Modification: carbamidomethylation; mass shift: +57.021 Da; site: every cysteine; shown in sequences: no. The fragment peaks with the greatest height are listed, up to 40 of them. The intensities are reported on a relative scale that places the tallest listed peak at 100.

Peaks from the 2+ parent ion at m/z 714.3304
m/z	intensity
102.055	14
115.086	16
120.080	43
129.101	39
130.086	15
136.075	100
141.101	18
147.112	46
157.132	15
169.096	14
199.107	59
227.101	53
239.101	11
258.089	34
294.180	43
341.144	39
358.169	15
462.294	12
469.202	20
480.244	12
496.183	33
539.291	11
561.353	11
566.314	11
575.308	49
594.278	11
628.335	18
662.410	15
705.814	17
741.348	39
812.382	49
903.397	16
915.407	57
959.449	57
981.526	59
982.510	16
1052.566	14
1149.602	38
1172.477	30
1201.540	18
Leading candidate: PENQFAFNGEFK
Certainty: 0.99
Other candidates: none
Calculated monoisotopic mass: 1426.6517 Da | Mass error: -3.8 ppm | Backbone bonds with an ion: 9 of 11 | Measured neutral mass: 1426.646 Da | Order not shown by the fragments: P1-E2, G9-E10
Labelled peaks: y1 at 147.112, y2 at 294.180, y4 at 480.244, y5 at 594.278, y6 at 741.348, y7 at 812.382, y8 at 959.449, y10 at 1201.540, b2 at 227.101, b3 at 341.144, b4 at 469.202, y1-H2O at 129.101, y1-NH3 at 130.086, a2 at 199.107, p-NH3²⁺ at 705.814, Imm-E at 102.055, Imm-F at 120.080

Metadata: Source organism: Homo sapiens. Sample details: material: colorectal tissue, microdissected cells (FFPE); clinical group: normal mucosa. The peptides come from proteins digested with trypsin. Fragmentation method: HCD.